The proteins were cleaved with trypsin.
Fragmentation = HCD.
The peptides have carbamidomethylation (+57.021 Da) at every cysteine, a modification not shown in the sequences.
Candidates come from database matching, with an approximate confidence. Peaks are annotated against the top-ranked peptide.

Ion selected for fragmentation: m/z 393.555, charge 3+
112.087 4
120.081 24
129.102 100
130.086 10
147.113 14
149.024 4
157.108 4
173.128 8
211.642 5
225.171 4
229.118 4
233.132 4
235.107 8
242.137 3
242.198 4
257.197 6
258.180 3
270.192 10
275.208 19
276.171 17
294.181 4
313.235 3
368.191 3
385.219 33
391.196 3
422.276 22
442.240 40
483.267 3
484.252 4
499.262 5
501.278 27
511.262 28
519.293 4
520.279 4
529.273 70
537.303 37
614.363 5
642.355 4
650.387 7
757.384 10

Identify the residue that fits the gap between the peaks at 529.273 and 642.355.
They sit 113.082 apart, and that matches leucine or isoleucine (L/I) (residue mass 113.084).

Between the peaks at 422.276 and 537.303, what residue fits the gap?
The gap amounts to 115.027; the matching residue is aspartate (D) at residue mass 115.027.

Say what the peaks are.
{"R-NH3 immonium": 112.09, "F immonium": 120.08, "y1-H2O": 129.10, "y1-NH3": 130.09, "y1": 147.11, "y3^2+": 211.64, "ID internal": 229.12, "a2": 242.20, "y2-H2O": 257.20, "y2-NH3": 258.18, "b2": 270.19, "y2": 275.21, "FK internal": 276.17, "b3-NH3": 368.19, "b3": 385.22, "DFK internal": 391.20, "y3": 422.28, "b4": 442.24, "a5": 501.28, "b5-H2O": 511.26, "y4-H2O": 519.29, "y4-NH3": 520.28, "b5": 529.27, "y4": 537.30, "a6": 614.36, "b6": 642.36, "y5": 650.39, "b7": 757.38}

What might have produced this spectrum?
RIDGSLDFKK
Conf.: firm

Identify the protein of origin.
Fibrinogen gamma chain (Fgg, Q8VCM7, Mus musculus), residues 222 to 231.

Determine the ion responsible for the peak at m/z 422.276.
What appears at m/z 422.276 is y3, namely the last 3 residues (FKK), charge 1+.